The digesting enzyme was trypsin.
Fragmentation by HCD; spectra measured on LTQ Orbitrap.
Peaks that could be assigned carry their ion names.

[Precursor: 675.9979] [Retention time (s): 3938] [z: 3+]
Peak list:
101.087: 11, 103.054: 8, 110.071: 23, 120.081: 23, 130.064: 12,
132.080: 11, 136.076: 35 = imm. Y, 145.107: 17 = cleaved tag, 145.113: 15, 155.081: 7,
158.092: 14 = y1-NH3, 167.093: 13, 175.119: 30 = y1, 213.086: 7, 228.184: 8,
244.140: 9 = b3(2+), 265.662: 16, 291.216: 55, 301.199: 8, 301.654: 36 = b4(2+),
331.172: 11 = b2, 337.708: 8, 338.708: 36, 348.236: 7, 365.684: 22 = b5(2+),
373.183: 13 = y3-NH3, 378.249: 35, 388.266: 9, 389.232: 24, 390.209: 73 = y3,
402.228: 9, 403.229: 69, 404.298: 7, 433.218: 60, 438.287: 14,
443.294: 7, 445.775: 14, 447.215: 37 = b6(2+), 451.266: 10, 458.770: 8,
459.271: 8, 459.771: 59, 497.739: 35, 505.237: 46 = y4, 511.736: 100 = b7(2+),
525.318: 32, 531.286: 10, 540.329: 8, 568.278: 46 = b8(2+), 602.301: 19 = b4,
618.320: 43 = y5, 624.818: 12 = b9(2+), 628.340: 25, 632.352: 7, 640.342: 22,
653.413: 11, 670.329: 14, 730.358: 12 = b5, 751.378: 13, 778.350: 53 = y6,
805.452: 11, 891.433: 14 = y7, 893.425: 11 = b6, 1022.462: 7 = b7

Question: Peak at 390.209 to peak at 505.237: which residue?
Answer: The residue matching the gap of 115.028 is aspartate (D), residue mass 115.027.

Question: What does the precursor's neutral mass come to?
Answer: By the relation M = (m/z − 1.00728) × 3, M is 2024.972 Da.

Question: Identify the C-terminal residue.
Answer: That is arginine (R).

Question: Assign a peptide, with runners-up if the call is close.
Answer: [iTRAQ4plex]-ADRDQYELLC[Carbamidomethyl]LDNTR 99%

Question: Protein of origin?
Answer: Serotransferrin (TF, P02787), residues 237 to 251.